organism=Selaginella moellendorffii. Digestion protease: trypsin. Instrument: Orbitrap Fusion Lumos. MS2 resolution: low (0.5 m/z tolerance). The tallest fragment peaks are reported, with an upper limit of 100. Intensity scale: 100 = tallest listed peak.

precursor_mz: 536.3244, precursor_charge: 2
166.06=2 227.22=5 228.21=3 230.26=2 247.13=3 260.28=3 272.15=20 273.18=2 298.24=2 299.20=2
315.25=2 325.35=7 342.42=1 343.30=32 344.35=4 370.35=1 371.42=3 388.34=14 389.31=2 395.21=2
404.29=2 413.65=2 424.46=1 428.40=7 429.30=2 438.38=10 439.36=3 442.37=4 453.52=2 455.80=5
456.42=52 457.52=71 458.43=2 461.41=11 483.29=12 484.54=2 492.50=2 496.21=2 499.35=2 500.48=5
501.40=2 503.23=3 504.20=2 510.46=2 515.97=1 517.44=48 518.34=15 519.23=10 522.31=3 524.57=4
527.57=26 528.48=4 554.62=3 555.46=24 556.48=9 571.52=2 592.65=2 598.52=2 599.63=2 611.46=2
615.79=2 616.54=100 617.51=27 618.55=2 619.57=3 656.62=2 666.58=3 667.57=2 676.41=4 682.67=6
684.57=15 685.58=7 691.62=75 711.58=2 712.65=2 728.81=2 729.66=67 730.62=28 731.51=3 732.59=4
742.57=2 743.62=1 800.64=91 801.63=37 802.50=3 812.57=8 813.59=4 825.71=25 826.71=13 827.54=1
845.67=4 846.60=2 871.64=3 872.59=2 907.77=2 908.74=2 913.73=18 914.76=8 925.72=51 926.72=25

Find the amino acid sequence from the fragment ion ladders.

The precursor m/z of 536.3244 at charge 2+ translates to a neutral mass of 1070.634 Da.

y fragments, read from the C-terminus, starting with one water and one proton (19.018):
y2 260.28: +241.26 = perhaps K/Q + L/I (order unknown)
y3 388.34: +128.06 = K/Q
y4 517.44: +129.10 = E
y5 616.54: +99.10 = V
y6 729.66: +113.12 = L/I
y7 800.64: +70.98 = A
y8 913.73: +113.09 = L/I
End of the y ladder to MH+: 157.91 = perhaps A + S, or G + T (order unknown)

The b-ion series, read from the N-terminus, with a start of 1.007 (one proton):
b 272.15: +271.14 = perhaps D + R (order unknown)
b 343.30: +71.15 = A
b 456.42: +113.12 = L/I
b 555.46: +99.04 = V
b 684.57: +129.11 = E
b 812.57: +128.00 = K/Q
b 925.72: +113.15 = L/I
Remaining mass between the last b ion and MH+ - H2O: 127.91 = K/Q

Together the steps give [gap 157.91]LALVE(K/Q)L(K/Q), with each open stretch written as its mass. Read L as L or I.

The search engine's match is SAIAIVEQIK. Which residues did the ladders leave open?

- SA: calculated 158.069, observed 157.91
The whole peptide comes to 1070.634 Da, against 1070.634 measured.

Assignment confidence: 99%
Fragment matches: y(2) at 260.28, b(3) at 272.15, a(4) at 315.25, b(4)-H2O at 325.35, b(4) at 343.30, y(3)-NH3 at 371.42, y(3) at 388.34, y(3) M+1 at 389.31, a(5) at 428.40, b(5)-H2O at 438.38, b(5)-H2O M+1 at 439.36, b(5) at 456.42, y(8)²⁺ at 457.52, y(4)-NH3 at 500.48, y(4)-NH3 M+1 at 501.40, y(4) at 517.44, y(4) M+1 at 518.34, p-H2O²⁺ at 527.57, b(6) at 555.46, b(6) M+1 at 556.48, y(5) at 616.54, y(5) M+1 at 617.51, b(7)-H2O at 666.58, b(7) at 684.57, b(7) M+1 at 685.58, y(6) at 729.66, y(6) M+1 at 730.62, y(7) at 800.64, y(7) M+1 at 801.63, b(8) at 812.57, b(8) M+1 at 813.59, y(8) at 913.73, y(8) M+1 at 914.76, b(9) at 925.72, b(9) M+1 at 926.72